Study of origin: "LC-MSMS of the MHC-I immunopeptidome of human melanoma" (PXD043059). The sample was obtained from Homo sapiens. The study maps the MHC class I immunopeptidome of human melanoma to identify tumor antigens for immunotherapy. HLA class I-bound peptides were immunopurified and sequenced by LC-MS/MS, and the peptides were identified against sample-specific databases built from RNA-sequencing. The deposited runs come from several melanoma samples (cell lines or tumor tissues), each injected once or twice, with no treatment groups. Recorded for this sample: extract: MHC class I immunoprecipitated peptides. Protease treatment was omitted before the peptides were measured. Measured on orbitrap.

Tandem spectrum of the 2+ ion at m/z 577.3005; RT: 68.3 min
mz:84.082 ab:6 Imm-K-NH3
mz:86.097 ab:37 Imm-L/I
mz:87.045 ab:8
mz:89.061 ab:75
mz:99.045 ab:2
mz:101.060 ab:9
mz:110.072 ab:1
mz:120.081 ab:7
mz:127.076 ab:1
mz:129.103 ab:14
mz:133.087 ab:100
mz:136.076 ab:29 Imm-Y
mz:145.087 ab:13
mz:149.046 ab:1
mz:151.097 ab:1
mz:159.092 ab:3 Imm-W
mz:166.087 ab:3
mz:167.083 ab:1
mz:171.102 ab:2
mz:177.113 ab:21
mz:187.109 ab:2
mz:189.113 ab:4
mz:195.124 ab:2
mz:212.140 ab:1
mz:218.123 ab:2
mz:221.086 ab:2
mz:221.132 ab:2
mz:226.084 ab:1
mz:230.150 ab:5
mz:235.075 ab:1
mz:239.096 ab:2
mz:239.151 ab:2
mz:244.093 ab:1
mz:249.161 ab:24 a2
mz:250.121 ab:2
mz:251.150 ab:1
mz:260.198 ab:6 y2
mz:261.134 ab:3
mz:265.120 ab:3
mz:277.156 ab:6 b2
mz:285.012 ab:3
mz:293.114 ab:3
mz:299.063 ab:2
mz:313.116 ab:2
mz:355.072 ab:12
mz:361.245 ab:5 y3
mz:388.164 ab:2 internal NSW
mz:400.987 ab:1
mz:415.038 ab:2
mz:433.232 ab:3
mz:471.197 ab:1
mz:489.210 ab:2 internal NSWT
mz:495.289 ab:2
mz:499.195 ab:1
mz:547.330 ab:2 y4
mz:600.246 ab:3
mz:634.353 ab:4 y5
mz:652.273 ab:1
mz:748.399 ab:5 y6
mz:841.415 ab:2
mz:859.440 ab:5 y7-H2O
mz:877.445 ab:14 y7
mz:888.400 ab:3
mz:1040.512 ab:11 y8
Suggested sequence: IYENSWTKL
Chance of being right: 99%
Modifications: none | Elemental formula: C54H80N12O16 | Error: +4.3 ppm | Share of listed intensity explained: 32% | Cleavages seen: 7 of 8 | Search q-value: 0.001 | Species: Homo sapiens | Precursor neutral mass: 1152.586 Da | Residues the ladder does not order: K8-L9